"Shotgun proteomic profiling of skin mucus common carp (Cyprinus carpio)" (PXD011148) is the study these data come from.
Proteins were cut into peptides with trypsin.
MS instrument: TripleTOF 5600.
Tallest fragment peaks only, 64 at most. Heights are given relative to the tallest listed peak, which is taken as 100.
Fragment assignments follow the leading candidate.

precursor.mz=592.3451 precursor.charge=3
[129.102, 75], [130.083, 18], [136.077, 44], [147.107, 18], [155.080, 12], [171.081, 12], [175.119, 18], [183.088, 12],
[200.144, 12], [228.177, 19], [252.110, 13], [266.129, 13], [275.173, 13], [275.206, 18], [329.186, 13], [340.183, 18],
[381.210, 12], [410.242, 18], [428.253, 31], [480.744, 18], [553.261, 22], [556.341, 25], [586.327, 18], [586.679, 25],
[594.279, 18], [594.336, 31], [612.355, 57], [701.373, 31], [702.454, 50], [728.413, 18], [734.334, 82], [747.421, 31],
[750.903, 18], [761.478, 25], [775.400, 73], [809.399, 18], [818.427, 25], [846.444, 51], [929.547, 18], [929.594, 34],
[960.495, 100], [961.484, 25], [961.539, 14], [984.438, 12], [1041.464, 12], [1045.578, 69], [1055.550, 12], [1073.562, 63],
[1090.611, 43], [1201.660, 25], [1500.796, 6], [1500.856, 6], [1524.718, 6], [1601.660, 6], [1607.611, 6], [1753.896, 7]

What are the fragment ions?
y1-H2O at 129.102, y1-NH3 at 130.083, immonium Y at 136.077, y2 at 275.206, b9^2+ at 480.744, y5-H2O at 556.341, p-H2O^3+ at 586.327, p-NH3^3+ at 586.679, b6-H2O at 594.336, b6 at 612.355, b13^2+ at 701.373, y6 at 702.454, b14^2+ at 750.903, b7 at 775.400, b8 at 846.444, y8 at 929.594, b9 at 960.495, a10 at 1045.578, b10-H2O at 1055.550, b10 at 1073.562, b11 at 1201.660, b14 at 1500.796

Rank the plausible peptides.
LSRPASYANIKEAVKK, probability 99%

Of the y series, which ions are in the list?
y2, y6 and y8.

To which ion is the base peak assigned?
The signal at m/z 960.495 is annotated b9: the first 9 residues (LSRPASYAN), charge 1+.